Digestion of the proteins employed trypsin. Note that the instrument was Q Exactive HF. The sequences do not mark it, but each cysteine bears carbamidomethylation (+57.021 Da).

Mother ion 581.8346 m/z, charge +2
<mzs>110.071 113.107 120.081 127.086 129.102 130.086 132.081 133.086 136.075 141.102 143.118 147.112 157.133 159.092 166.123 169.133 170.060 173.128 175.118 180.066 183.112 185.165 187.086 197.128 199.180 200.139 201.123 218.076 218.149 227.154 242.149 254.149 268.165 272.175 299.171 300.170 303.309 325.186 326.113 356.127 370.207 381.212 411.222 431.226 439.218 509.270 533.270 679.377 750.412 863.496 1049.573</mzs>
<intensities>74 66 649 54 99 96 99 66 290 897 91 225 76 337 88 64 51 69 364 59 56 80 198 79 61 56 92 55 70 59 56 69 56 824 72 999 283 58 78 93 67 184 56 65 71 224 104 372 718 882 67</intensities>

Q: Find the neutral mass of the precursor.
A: Applying (m/z − 1.00728) × 2 yields 1161.655 Da.

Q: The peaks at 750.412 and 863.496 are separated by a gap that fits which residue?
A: Observed difference: 113.084. Matching residue: leucine or isoleucine (L/I). Residue mass: 113.084.

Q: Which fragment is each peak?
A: 129.10 = y1-H2O | 130.09 = y1-NH3 | 136.08 = immonium Y | 147.11 = y1 | 159.09 = immonium W | 200.14 = y2-H2O | 201.12 = y2-NH3 | 218.15 = y2 | 242.15 = int(LAG) | 272.18 = a2 | 299.17 = int(AGLG) | 300.17 = b2 | 381.21 = y3 | 509.27 = y5 | 679.38 = y7 | 750.41 = y8 | 863.50 = y9 | 1049.57 = y10

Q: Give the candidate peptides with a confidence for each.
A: IWLAGLGAYAK - confident, 99%

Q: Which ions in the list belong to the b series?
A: b2.

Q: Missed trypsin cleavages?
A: No.

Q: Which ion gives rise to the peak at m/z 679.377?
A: Identity of m/z 679.377: y7 - the last 7 residues (GLGAYAK), charge 1+.

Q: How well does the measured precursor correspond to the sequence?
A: A theoretical m/z of 581.8346 puts the error at 0.0 ppm.